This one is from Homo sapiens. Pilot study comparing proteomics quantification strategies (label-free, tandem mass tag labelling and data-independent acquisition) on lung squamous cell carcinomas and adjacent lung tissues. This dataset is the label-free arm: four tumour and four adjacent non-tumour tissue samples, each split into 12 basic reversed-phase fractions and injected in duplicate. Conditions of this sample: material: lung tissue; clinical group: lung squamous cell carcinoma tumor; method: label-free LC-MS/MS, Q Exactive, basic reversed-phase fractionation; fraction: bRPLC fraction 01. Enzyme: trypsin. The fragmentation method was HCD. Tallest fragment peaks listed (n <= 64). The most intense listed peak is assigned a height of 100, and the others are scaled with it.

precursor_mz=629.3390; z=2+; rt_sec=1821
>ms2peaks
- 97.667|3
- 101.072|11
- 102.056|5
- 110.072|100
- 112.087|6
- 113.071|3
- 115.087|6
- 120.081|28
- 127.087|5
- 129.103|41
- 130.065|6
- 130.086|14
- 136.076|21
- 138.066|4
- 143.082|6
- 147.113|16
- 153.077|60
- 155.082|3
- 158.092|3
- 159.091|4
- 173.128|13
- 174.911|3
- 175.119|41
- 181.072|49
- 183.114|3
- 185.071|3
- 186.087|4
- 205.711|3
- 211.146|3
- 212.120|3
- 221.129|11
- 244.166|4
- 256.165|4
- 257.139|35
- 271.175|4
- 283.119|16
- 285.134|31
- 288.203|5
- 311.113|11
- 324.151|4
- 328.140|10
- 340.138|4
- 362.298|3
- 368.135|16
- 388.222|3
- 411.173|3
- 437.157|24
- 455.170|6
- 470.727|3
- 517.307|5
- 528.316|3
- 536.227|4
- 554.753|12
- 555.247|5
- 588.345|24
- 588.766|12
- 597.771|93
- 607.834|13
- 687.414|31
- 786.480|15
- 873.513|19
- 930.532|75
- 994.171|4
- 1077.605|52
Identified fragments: 175.119: y1 +R; 288.203: y2 +I; 517.307: y4 +QT; 588.345: y5 +A; 687.414: y6 +V; 786.480: y7 +V; 873.513: y8 +S; 930.532: y9 +G; 1077.605: y10 +F; 181.072: b1 +(+43.01)-H; 328.140: b2 +F; 158.092: y1-17; 271.175: y2-17; 153.077: a1; 101.072: imm(Q); 110.072: imm(H); 112.087: imm(R-17); 120.081: imm(F)
Match: (+43.01)-HFGSVVAQTIR
ID confidence: 0.99
Next best: none in contention
Molecular formula: C55H88N18O16 | Calculated monoisotopic mass: 1256.6626 Da | Share of listed intensity explained: 52% | From protein: FAS-associated factor 1 (FAF1, Q9UNN5) | Residues: 431-441 | Protein's organism: Homo sapiens